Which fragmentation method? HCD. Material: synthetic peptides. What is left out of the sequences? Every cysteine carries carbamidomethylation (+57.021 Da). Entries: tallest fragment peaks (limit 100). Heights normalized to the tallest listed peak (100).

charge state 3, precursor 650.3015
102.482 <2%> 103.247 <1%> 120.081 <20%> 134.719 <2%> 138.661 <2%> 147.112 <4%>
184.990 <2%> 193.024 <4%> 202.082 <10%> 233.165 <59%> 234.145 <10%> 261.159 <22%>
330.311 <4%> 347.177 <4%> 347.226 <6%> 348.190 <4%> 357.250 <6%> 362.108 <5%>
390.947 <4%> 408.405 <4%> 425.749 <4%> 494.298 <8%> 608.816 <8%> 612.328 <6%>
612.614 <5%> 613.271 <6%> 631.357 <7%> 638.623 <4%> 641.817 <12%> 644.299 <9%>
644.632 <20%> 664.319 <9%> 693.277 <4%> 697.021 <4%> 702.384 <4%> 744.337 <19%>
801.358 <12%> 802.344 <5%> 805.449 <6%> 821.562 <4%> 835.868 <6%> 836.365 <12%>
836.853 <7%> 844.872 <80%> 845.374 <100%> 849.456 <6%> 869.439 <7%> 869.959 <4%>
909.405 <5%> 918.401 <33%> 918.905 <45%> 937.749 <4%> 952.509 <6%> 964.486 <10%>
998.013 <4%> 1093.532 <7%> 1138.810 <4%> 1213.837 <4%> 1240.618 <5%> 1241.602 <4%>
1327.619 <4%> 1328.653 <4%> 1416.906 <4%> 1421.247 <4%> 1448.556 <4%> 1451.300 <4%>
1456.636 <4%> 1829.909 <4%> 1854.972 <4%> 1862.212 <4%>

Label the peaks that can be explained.
y14++ iso1 (845.374), y14++ (844.872), a2 (233.165), y15++ iso1 (918.905), y15++ (918.401), b2 (261.159), Imm-F (120.081), parent-NH3+++ (644.632), y12++ (744.337), y13++ (801.358), y14-NH3++ (836.365), int SN (202.082), y2 (234.145), y8 (964.486), parent-H2O+++ (644.299), y11++ (664.319), y4 (494.298), y5 (631.357), y9 (1093.532), y3 (347.226), y7 (849.456), y14-H2O++ (835.868), y15-H2O++ (909.405), y10 (1240.618), b3 (348.190), y11 (1327.619), y1 (147.112), y6 (702.384)

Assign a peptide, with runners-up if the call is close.
IFSNCSFEDFAHFISK (99%)

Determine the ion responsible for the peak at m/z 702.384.
mz=702.384; ion=y6; description=the last 6 residues (AHFISK), charge 1+